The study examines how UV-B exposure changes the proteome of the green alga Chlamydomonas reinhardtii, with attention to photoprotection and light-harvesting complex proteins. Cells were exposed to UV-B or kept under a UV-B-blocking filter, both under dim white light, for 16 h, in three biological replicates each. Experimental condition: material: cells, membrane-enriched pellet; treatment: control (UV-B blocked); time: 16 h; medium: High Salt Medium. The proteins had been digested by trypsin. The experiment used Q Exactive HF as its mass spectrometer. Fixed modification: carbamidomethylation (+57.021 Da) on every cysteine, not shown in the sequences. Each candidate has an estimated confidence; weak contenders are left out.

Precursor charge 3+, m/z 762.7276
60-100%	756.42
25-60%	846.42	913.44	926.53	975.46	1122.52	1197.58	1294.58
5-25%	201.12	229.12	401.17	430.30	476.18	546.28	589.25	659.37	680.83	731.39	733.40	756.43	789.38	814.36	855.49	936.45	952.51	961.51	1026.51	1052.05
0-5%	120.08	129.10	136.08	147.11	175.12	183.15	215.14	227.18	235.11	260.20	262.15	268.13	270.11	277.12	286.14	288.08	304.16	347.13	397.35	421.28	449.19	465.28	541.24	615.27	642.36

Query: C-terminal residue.
Arginine, R.

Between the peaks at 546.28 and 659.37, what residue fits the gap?
Observed difference: 113.09. Matching residue: leucine or isoleucine (L/I). Residue mass: 113.08.

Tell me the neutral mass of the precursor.
Multiplying (m/z − 1.00728) by 3 gives a neutral mass of 2285.161 Da.

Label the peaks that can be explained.
y1 175.12
y2 304.16
y4 546.28
y5 659.37
y6 756.42
y7 855.49
y8 926.53
b5 615.27
b7 814.36
b8 913.44
b9 1026.51
b11 1197.58
b12 2+ 680.83
int(IL) 227.18
int(YA) 235.11
immonium F 120.08
immonium Y 136.08

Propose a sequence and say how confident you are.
{"LCGFHQAVIGNYAVPILEER": "secure"}
Likely also present: DLGDFEDADDGLKL (2+, m/z 761.85): b2 229.12, y2 260.20, b3 286.14, b4 401.17, y4 430.30, y7 731.39, y8 846.42, y9 975.46, y12 1294.58